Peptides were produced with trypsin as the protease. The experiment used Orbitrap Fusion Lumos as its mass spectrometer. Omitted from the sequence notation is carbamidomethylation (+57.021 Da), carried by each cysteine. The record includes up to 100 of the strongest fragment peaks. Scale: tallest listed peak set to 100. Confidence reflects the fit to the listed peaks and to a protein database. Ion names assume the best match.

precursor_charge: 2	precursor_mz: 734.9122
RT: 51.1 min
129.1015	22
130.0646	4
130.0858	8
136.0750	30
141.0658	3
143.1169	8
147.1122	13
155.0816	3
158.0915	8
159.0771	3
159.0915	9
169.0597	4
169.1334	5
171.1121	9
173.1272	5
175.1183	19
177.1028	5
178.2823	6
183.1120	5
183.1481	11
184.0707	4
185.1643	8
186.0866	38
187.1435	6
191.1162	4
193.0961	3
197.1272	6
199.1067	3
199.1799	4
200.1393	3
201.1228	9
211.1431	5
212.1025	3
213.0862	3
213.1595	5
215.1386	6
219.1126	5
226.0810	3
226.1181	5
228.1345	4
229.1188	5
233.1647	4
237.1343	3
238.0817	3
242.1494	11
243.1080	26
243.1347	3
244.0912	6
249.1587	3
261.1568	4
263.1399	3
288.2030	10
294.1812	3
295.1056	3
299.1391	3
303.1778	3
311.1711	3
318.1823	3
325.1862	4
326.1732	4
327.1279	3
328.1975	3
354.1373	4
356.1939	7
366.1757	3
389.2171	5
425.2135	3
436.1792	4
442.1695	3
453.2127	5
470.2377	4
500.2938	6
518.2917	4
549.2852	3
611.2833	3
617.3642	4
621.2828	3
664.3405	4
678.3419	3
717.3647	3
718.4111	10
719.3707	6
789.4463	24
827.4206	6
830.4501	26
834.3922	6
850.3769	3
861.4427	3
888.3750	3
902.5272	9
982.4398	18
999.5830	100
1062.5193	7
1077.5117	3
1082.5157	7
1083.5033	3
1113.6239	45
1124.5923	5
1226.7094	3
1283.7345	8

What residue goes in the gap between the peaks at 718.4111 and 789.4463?
The gap comes to 71.0352. The residue that fits is alanine (A), residue mass 71.0371.

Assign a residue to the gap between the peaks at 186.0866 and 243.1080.
The two peaks differ by 57.0214; this matches glycine (G), residue mass 57.0215.

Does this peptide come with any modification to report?
No reportable modification.

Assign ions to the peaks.
y1: 175.1183
y2: 288.2030
y4: 518.2917
y5: 617.3642
y6: 718.4111
y7: 789.4463
y8: 902.5272
y9: 999.5830
y9++: 500.2938
y10: 1113.6239
y11: 1226.7094
y12: 1283.7345
b2: 186.0866
b3: 243.1080
b4: 356.1939
b5: 470.2377
b2-NH3: 169.0597
b3-NH3: 226.0810
b5-NH3: 453.2127
b6-H2O: 549.2852
a2: 158.0915
a4: 328.1975
internal-GL-CO: 143.1169
internal-GL: 171.1121
internal-TV-CO: 173.1272
internal-TV-H2O: 183.1120
internal-PI-CO: 183.1481
internal-LN-CO: 200.1393
internal-TV: 201.1228
internal-PI: 211.1431
internal-NP: 212.1025
internal-EL-CO: 215.1386
internal-LN: 228.1345
internal-AGL: 242.1494
internal-EL: 243.1347
internal-LNP: 325.1862

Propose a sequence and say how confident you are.
NAGLNPIATVTELR
ID confidence: 99%
Other candidates: n/a

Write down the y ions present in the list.
y1, y2, y4, y5, y6, y7, y8, y9, y10, y11 and y12.